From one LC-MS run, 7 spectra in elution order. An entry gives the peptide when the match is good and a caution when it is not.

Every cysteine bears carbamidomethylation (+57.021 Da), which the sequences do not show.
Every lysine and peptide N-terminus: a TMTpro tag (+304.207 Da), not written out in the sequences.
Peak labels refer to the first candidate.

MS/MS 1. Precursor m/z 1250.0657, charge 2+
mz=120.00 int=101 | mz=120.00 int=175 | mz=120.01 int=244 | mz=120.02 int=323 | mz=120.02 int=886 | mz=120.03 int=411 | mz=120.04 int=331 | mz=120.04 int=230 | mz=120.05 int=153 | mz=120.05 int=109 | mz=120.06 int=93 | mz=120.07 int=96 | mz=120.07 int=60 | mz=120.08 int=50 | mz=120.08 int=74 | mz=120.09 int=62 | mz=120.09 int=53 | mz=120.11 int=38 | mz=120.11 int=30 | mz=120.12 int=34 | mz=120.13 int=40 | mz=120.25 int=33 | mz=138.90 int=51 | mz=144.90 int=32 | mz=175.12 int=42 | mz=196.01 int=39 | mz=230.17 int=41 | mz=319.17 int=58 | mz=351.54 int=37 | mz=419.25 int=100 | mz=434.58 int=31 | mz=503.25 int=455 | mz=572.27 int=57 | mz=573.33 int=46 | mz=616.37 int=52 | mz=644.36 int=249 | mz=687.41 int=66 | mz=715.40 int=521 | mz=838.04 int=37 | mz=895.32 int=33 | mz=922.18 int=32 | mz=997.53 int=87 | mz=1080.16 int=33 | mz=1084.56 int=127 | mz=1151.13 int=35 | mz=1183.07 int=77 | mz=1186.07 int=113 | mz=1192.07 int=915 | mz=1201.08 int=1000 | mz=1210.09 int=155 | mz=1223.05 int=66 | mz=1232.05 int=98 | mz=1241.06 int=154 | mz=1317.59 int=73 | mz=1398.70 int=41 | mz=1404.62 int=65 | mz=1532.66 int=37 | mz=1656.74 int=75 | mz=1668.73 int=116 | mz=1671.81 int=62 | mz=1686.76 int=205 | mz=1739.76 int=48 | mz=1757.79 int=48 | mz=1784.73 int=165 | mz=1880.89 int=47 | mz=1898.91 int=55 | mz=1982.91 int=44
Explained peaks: 175.12 -> y1, 319.17 -> y3, 419.25 -> b2, 503.25 -> y5, 572.27 -> y6-98, 573.33 -> b4, 616.37 -> a5, 644.36 -> b5, 687.41 -> a6, 715.40 -> b6, 997.53 -> b10, 1084.56 -> b11, 1201.08 -> p-98^2+, 1241.06 -> p-18^2+, 1317.59 -> y15-98, 1404.62 -> y16-98, 1671.81 -> b18, 1686.76 -> y20-98, 1757.79 -> y21-98, 1784.73 -> y20, 1898.91 -> b21-98, 1982.91 -> y24-98
Peptide: GGPGAAPGGASPASSSSAASS[Phospho]PSSGR - good, 85% / something unlisted - speculative, 15%
Molecular formula: C91[13C]7H161N30[15N]2O42P
Bond coverage: 10 of 25
Neutral mass: 2498.117 Da
Order not fixed by the main ion series: G1-G2, P3-G4, P7-A10, P12-A18, A19-S21, P22-S23, S24-G25

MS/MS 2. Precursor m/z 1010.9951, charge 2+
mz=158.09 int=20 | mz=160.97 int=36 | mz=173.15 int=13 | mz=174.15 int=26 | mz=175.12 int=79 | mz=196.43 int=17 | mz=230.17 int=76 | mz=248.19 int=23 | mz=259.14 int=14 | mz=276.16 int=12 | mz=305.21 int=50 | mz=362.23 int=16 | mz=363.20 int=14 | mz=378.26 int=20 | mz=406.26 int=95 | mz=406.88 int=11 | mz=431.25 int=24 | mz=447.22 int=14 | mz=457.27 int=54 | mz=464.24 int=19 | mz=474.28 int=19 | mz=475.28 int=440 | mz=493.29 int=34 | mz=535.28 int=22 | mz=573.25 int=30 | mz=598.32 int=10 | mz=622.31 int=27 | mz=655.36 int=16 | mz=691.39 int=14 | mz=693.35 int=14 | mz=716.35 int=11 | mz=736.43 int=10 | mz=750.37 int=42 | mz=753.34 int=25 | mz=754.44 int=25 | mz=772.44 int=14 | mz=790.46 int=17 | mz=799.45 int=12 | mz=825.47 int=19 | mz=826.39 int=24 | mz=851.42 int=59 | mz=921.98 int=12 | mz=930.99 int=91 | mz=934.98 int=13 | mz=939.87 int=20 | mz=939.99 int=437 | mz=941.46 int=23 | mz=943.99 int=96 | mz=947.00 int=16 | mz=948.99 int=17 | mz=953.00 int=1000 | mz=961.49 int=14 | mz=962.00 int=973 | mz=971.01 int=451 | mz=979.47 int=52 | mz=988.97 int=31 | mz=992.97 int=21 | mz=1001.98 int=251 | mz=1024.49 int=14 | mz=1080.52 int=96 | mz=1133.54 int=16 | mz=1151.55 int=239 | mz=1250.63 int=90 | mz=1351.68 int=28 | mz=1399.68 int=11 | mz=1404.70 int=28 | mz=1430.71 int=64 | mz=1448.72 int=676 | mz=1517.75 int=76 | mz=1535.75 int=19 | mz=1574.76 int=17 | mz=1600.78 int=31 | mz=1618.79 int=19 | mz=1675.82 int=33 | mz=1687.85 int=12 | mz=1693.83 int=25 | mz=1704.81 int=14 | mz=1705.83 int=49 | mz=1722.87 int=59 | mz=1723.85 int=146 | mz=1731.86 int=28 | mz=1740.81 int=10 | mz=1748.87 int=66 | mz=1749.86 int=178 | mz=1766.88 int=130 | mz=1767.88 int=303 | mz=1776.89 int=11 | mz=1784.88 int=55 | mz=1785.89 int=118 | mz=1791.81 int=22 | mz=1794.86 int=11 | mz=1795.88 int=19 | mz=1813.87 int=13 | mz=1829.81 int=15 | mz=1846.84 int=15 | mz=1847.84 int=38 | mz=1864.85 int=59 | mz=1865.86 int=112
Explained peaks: 158.09 -> y1-17, 175.12 -> y1, 259.14 -> y2-17, 276.16 -> y2, 305.21 -> tag ion, 363.20 -> y3, 378.26 -> a1, 406.26 -> b1, 447.22 -> y4-17, 464.24 -> y4, 475.28 -> b2-98, 535.28 -> y5, 573.25 -> b2, 622.31 -> y6, 693.35 -> y7, 716.35 -> y15-17^2+, 750.37 -> y8, 753.34 -> b4-18, 772.44 -> b5-98, 851.42 -> y9, 941.46 -> b6, 962.00 -> p-98^2+, 979.47 -> y10, 1001.98 -> p-18^2+, 1024.49 -> b7-18, 1080.52 -> y11, 1133.54 -> y12-18, 1151.55 -> y12, 1250.63 -> y13, 1351.68 -> y14, 1399.68 -> b11, 1430.71 -> y15-18, 1448.72 -> y15, 1517.75 -> y16-98, 1748.87 -> b16-98, 1846.84 -> b16
Peptide: TS[Phospho]PTVATQTGASATSTR - firm, 99%
Molecular formula: C73[13C]7H139N22[15N]2O34P
Bond coverage: 16 of 16
Neutral mass: 2019.976 Da
Order not fixed by the main ion series: none

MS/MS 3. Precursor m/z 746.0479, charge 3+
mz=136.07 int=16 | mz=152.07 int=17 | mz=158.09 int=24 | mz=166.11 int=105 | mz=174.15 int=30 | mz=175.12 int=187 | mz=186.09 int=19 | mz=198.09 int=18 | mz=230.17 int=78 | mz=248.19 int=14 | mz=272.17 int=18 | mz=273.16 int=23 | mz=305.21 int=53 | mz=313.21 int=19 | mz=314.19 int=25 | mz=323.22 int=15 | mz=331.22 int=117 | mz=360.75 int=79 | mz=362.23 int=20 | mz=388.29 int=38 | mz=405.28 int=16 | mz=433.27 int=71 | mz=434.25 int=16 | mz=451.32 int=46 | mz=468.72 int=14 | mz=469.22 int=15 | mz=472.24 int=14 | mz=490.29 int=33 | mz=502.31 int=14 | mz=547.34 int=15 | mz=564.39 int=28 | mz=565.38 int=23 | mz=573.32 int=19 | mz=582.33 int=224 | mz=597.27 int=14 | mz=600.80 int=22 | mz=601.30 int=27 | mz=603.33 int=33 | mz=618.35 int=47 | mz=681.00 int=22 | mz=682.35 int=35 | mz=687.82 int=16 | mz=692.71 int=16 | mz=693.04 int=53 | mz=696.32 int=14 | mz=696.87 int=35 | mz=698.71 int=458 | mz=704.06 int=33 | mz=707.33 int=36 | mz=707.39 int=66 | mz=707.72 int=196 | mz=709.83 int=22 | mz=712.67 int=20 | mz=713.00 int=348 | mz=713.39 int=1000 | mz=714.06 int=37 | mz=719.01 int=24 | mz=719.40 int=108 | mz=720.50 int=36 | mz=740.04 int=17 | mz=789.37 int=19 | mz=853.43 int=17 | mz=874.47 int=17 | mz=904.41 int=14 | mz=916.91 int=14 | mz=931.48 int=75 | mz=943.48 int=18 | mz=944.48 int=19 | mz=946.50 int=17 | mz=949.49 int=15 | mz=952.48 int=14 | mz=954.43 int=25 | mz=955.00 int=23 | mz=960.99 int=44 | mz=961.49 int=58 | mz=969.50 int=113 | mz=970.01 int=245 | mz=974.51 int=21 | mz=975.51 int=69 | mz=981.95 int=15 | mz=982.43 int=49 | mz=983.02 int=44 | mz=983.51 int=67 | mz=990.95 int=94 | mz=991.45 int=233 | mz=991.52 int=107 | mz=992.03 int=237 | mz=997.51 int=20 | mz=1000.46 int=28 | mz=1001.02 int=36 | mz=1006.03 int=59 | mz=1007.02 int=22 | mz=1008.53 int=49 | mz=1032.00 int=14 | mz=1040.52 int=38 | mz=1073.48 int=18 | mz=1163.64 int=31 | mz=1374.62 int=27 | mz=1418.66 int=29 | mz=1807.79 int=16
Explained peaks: 305.21 -> tag ion, 360.75 -> y3^2+, 405.28 -> a1, 433.27 -> b1, 451.32 -> y1, 502.31 -> y6^2+, 564.39 -> y2, 573.32 -> y7-18^2+, 582.33 -> y7^2+, 603.33 -> b3-98, 709.83 -> b10-98^2+, 713.39 -> p-98^3+, 720.50 -> y3, 740.04 -> p-18^3+, 975.51 -> b6-98, 1073.48 -> b6, 1163.64 -> y7, 1418.66 -> b10-98
Peptide: QTS[Phospho]RTDCPADRLK - tentative, 60% / QT[Phospho]SRTDCPADRLK - speculative, 30% / QTSRT[Phospho]DCPADRLK - speculative, 10%
The doubt is over which residue is modified.
Neutral mass: 2235.122 Da

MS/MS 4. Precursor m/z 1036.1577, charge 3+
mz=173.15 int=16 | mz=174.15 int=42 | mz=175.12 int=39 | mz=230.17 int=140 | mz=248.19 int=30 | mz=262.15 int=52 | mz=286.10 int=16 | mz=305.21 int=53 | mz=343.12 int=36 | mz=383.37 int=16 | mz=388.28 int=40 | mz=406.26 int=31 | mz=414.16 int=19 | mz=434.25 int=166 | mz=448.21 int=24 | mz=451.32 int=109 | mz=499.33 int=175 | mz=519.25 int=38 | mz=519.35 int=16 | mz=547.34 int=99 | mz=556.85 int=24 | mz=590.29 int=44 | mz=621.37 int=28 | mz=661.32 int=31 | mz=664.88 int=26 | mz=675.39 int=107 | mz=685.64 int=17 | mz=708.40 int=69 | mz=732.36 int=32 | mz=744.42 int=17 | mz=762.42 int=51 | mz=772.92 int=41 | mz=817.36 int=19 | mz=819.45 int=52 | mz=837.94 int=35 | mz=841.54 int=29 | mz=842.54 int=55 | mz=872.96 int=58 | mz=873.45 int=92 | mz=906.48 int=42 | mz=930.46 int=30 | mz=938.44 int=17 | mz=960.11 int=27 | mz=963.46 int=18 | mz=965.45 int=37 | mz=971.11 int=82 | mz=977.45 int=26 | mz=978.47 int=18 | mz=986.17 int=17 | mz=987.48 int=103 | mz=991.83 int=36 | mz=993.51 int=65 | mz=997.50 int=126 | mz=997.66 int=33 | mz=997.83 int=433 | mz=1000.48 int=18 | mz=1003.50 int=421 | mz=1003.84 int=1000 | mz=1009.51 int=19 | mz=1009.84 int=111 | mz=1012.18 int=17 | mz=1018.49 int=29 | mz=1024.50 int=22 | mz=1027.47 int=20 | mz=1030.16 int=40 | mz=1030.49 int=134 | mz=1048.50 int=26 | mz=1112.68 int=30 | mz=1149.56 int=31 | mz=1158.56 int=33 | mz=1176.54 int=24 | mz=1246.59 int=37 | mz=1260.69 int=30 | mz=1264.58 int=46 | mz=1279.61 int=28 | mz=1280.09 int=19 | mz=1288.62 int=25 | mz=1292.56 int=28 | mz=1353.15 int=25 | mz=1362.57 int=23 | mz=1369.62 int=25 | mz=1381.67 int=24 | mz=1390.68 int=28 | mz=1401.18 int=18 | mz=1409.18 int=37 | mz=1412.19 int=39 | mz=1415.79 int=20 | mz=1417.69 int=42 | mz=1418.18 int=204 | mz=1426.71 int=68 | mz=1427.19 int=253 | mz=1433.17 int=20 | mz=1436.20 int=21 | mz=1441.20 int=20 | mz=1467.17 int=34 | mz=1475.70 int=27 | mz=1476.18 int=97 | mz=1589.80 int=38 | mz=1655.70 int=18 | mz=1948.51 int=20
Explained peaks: 305.21 -> tag ion, 406.26 -> a1, 434.25 -> b1, 451.32 -> y1, 499.33 -> y3^2+, 519.35 -> a2, 547.34 -> b2, 556.85 -> y4^2+, 621.37 -> y5^2+, 664.88 -> y6^2+, 675.39 -> b3, 708.40 -> y7^2+, 744.42 -> b4-18, 762.42 -> b4, 772.92 -> y8^2+, 819.45 -> b5, 872.96 -> y10^2+, 906.48 -> b6, 930.46 -> y11^2+, 993.51 -> b7, 997.66 -> y3, 1003.50 -> p-98^3+, 1003.84 -> p-98^3+ 13C, 1030.16 -> p-18^3+, 1030.49 -> p-17^3+, 1112.68 -> y4, 1149.56 -> b9-98, 1264.58 -> b10-98, 1279.61 -> b19-98^2+, 1362.57 -> b10, 1415.79 -> y7
Peptide: EIQSGSSS[Phospho]SDAEESSEDNKK - tentative, 50% / EIQSGSSSS[Phospho]DAEESSEDNKK - tentative, 40% / EIQSGSS[Phospho]SSDAEESSEDNKK - speculative, 5%
The doubt is over which residue is modified.
Neutral mass: 3105.451 Da

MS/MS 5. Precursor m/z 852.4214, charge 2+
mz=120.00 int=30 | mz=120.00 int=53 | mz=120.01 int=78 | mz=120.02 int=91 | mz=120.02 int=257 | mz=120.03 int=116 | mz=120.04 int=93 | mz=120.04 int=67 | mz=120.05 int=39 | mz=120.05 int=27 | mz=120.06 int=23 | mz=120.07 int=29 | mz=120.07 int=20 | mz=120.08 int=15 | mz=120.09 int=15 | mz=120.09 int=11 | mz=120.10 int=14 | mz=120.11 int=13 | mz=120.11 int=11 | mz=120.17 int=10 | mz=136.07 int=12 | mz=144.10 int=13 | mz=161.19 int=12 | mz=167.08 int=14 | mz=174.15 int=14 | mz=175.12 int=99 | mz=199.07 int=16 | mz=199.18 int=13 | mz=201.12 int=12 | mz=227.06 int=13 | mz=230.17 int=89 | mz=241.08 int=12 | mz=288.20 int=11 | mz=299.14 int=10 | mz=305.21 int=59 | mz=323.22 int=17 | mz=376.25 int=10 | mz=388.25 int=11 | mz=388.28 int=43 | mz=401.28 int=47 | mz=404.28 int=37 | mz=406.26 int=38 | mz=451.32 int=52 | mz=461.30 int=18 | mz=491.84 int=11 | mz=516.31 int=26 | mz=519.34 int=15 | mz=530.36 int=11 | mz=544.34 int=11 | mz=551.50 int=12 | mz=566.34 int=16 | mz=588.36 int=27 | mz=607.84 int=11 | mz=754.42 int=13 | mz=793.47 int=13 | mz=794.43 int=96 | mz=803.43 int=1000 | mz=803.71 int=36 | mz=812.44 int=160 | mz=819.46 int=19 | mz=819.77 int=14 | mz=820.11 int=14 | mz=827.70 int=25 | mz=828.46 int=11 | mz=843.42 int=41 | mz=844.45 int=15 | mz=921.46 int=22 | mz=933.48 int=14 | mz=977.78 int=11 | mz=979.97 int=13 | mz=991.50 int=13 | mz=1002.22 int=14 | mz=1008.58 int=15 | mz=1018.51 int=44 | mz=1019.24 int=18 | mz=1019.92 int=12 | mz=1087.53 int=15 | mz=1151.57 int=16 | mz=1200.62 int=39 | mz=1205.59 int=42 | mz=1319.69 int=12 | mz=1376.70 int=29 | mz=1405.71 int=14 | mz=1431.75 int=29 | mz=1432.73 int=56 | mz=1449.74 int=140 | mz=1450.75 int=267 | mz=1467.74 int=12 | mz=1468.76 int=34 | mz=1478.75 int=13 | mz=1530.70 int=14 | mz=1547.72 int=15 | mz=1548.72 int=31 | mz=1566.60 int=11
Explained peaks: 175.12 -> y1, 288.20 -> y2, 305.21 -> tag ion, 401.28 -> y3, 406.26 -> b1, 516.31 -> y4, 519.34 -> b2, 588.36 -> b3-98, 803.43 -> p-98^2+, 843.42 -> p-18^2+, 844.45 -> y7, 1018.51 -> y9, 1087.53 -> y10-98, 1200.62 -> y11-98, 1205.59 -> b9-98, 1431.75 -> b11-98
Peptide: TLS[Phospho]SSAQEDIIR - good, 95%
Molecular formula: C62[13C]7H120N17[15N]2O28P
Bond coverage: 8 of 11
Neutral mass: 1702.828 Da
Order not fixed by the main ion series: A6-E8

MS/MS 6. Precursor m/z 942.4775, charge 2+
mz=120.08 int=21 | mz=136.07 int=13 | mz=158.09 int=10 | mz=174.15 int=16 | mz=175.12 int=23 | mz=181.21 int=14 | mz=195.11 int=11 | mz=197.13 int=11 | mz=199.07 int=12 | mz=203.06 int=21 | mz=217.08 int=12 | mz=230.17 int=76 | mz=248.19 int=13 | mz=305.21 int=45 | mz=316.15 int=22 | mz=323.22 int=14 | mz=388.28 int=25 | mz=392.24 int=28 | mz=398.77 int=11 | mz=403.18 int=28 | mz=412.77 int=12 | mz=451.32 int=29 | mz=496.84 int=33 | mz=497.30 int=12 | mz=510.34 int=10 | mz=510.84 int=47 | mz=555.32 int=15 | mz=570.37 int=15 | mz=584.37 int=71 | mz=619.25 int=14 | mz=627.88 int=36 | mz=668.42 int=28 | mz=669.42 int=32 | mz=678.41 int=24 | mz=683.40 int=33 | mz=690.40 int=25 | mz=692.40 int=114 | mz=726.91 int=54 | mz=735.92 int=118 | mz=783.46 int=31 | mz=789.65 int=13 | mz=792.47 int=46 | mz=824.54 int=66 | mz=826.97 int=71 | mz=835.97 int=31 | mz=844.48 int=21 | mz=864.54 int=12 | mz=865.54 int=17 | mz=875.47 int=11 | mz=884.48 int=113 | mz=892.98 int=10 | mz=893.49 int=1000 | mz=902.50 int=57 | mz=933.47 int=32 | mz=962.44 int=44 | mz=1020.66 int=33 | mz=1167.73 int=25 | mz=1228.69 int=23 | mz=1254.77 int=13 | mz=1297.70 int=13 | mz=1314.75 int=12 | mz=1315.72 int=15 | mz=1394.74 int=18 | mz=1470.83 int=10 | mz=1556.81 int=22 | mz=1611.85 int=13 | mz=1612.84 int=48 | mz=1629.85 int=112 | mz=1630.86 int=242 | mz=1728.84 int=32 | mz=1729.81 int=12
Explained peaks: 120.08 -> immonium F, 197.13 -> internal-PV, 199.07 -> internal-SE-18, 203.06 -> y2-98, 217.08 -> internal-SE, 305.21 -> tag ion, 316.15 -> y3-98, 392.24 -> b1, 403.18 -> y4-98, 584.37 -> b5^2+, 619.25 -> y6-98, 627.88 -> b6^2+, 683.40 -> b7-18^2+, 692.40 -> b7^2+, 726.91 -> b8-18^2+, 735.92 -> b8^2+, 783.46 -> b9-18^2+, 792.47 -> b9^2+, 824.54 -> b2, 826.97 -> b10-98^2+, 893.49 -> p-98^2+, 933.47 -> p-18^2+, 962.44 -> y9-98, 1020.66 -> b4, 1167.73 -> b5, 1394.74 -> y10-98, 1470.83 -> b8
Peptide: SKPVFSESLS[Phospho]D - good, 95%
Molecular formula: C68[13C]14H133N14[15N]4O29P
Bond coverage: 8 of 10
Neutral mass: 1882.940 Da
Order not fixed by the main ion series: P3-V4, S10-D11

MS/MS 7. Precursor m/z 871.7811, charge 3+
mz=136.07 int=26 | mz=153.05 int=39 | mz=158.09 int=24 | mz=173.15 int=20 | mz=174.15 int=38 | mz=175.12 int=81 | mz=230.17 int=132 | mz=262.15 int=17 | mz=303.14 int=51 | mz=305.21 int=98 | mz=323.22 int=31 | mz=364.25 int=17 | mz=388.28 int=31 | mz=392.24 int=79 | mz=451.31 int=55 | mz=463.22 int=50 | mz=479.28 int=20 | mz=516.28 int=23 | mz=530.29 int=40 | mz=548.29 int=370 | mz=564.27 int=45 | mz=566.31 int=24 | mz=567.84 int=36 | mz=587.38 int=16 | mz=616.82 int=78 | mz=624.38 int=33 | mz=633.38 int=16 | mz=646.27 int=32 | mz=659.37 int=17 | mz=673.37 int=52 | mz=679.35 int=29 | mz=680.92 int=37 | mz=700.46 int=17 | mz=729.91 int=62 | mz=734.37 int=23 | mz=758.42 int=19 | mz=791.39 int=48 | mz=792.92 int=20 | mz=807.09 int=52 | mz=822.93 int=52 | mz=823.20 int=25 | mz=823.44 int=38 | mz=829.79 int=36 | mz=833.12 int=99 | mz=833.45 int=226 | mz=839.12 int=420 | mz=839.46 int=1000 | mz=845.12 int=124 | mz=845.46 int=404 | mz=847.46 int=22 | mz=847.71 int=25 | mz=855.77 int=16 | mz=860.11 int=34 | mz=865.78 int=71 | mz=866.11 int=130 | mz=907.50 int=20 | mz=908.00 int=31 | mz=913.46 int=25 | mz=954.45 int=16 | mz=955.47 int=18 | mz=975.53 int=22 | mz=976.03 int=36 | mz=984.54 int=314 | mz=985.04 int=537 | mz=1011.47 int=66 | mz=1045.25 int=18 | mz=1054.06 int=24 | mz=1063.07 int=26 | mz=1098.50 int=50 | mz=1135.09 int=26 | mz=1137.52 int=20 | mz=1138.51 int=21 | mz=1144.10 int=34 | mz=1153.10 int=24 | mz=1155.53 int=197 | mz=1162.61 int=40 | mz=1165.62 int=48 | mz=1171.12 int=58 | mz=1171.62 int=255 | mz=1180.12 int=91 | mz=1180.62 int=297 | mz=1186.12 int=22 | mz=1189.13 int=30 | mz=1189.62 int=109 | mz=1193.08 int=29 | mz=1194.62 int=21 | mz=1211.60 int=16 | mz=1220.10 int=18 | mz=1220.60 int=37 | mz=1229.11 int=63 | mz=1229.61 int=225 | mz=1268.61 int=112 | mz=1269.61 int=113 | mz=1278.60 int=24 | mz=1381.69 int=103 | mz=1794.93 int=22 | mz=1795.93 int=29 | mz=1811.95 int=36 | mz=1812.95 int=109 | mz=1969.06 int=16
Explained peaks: 136.07 -> immonium Y, 158.09 -> y1-17, 175.12 -> y1, 262.15 -> y2, 305.21 -> tag ion, 364.25 -> a1, 392.24 -> b1, 463.22 -> y5, 479.28 -> b2, 548.29 -> b3-98, 564.27 -> y6, 567.84 -> b6-98^2+, 587.38 -> internal-PGK, 616.82 -> b6^2+, 624.38 -> b7-98^2+, 646.27 -> b3, 673.37 -> b7^2+, 680.92 -> b8-98^2+, 700.46 -> internal-PGKL, 729.91 -> b8^2+, 734.37 -> y8, 758.42 -> b9^2+, 791.39 -> y9, 792.92 -> b10-18^2+, 839.12 -> p-98^3+, 839.46 -> p-98^3+ 13C, 865.78 -> p-18^3+, 866.11 -> p-17^3+, 907.50 -> y16^2+, 908.00 -> y16^2+ 13C, 954.45 -> y10, 975.53 -> y18-18^2+, 976.03 -> y18-17^2+, 984.54 -> y18^2+, 985.04 -> y18^2+ 13C, 1011.47 -> y11, 1098.50 -> y12, 1137.52 -> y13-18, 1138.51 -> y13-17, 1155.53 -> y13, 1171.12 -> b20-98^2+, 1211.60 -> b20-17^2+, 1220.10 -> b20^2+, 1220.60 -> b20^2+ 13C, 1268.61 -> y14, 1269.61 -> y14 13C, 1381.69 -> y15
Peptide: SSS[Phospho]PGKLLGSGYGGLTGGSSR - firm, 98%
Molecular formula: C96[13C]14H184N27[15N]4O39P
Bond coverage: 16 of 20
Neutral mass: 2612.321 Da
Order not fixed by the main ion series: P4-G5, G14-L15, G17-S19

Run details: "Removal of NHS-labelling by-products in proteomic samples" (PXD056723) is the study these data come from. Species in the dataset: Homo sapiens and Bos taurus. The study develops a post-labelling treatment to reverse over-labelling of serine, threonine and tyrosine residues by NHS-ester isobaric (TMT) reagents, aiming to improve identification and quantitation. A BSA/casein digest was treated with methanol, ammonium hydroxide, hydroxylamine or methylamine, and TMTpro-labelled Expi293 human cell peptides were quenched with Tris, hydroxylamine or methylamine, then pooled and phospho-enriched to test compatibility with phosphopeptides. Recorded for this sample: strain: Expi293; material: cell line tryptic peptides; treatment: pooled quench conditions; extract: phosphopeptide enriched (Zr IMAC); pooled channels: Tris, hydroxylamine, methylamine quench. The protein sample was treated with trypsin for digestion. MS/MS on Orbitrap Ascend, fragmentation by HCD.